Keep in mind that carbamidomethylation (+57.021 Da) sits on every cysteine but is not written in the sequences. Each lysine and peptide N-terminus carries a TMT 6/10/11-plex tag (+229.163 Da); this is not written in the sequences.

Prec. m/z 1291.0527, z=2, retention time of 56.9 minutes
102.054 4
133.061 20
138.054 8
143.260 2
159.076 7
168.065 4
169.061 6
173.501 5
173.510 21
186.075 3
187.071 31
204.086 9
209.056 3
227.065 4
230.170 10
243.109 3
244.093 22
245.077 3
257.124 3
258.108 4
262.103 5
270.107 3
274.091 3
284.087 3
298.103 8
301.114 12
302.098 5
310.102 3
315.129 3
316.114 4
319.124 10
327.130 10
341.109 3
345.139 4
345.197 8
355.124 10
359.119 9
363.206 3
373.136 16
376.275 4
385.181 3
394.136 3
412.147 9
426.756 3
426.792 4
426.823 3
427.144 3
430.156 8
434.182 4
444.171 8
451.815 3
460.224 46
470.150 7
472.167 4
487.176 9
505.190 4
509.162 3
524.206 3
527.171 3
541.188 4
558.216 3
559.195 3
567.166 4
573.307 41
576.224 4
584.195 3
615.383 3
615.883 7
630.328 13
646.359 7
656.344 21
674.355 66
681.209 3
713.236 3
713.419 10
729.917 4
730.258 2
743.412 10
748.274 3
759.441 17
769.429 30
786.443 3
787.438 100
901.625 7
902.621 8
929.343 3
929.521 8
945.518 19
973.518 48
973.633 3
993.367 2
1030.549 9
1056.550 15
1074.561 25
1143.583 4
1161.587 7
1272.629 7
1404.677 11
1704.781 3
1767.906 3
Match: DN(+0.98)LTLWTSENQGDEGDAGEGEN (99%)
Chemical formula: C102[13C]4H158N27[15N]O47; Monoisotopic mass: 2580.0939 Da; Bonds covered: 16 of 21; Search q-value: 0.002; Measured neutral mass: 2580.091 Da; Residues the ladder does not order: E9-N10, Q11-D13, G15-D16, G18-E19
Fragment assignments:
133.06,y(1)
262.10,y(2)
319.12,y(3)
505.19,y(5)
576.22,y(6)
748.27,y(8)
345.20,b(1)
460.22,b(2)
573.31,b(3)
674.36,b(4)
787.44,b(5)
973.52,b(6)
1074.56,b(7)
1161.59,b(8)
1404.68,b(10)
1704.78,b(13)
244.09,y(2)-18
245.08,y(2)-17
301.11,y(3)-18
302.10,y(3)-17
430.16,y(4)-18
487.18,y(5)-18
558.22,y(6)-18
559.20,y(6)-17
730.26,y(8)-18
656.34,b(4)-18
769.43,b(5)-18
1056.55,b(7)-18
1143.58,b(8)-18
1272.63,b(9)-18
646.36,a(4)
759.44,a(5)
945.52,a(6)
159.08,internal-EG-28
169.06,internal-EG-18
187.07,internal-EG
243.11,internal-NQ
258.11,internal-AGE
298.10,internal-EGE-18
315.13,internal-AGEG
316.11,internal-EGE
359.12,internal-GDEG
373.14,internal-EGDA
102.05,Imm-E
230.17,tag ion

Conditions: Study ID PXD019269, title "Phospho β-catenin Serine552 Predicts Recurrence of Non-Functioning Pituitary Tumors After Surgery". The sample was sourced from Homo sapiens. Phosphoproteomic comparison of non-functioning pituitary neuroendocrine tumours grouped as non-invasive/non-recurrent, invasive and recurrent, aiming to find phosphorylation markers of recurrence after surgery. Tumour lysates were pooled per subgroup, TMT 4-plex labelled, combined, fractionated into 12 fractions and each fraction run in duplicate. Sample details: material: pituitary tumour tissue; clinical group: non-functioning pituitary tumour; extract: TiO2 phosphopeptide enrichment; tmt channels: non-invasive/non-recurrent (126), invasive (127, 129), recurrent (130); fraction: bRPLC fraction 7. The protease used was trypsin. Peptides were fragmented with HCD and the spectra were recorded on LTQ Orbitrap.